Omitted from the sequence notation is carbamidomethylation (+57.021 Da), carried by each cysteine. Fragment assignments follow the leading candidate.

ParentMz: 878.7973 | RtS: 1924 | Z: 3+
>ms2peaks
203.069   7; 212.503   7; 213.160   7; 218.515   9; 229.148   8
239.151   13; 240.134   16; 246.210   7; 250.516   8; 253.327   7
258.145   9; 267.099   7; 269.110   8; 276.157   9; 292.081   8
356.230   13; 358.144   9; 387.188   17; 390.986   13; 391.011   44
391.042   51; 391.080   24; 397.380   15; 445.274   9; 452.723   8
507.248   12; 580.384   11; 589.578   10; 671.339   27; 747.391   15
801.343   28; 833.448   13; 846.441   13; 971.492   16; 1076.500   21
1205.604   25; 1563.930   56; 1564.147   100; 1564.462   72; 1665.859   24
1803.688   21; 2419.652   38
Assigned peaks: [(239.151, "b2-H2O"), (240.134, "b2-NH3"), (258.145, "y2-H2O"), (276.157, "y2"), (356.230, "b3"), (387.188, "y3-H2O"), (671.339, "y11^2"), (747.391, "y6"), (1076.500, "y9")]
Best candidate: KQVNEQATAPLIHKDDVIQTEEK
ID confidence: 0.90
PTMs: none
Chemical formula: C113H188N32O40
Explained intensity: 17%
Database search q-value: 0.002
Observed mass: 2633.370 Da
Residues the ladder does not order: K1-V3, N4-I12, H13-K14, D15-V17, I18-E21, E22-K23

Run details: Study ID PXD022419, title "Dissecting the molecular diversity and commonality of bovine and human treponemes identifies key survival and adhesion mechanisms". Sample conditions: organism: Treponema phagedenis; material: cell pellet. The proteins were cleaved with trypsin. MS instrument: Q Exactive.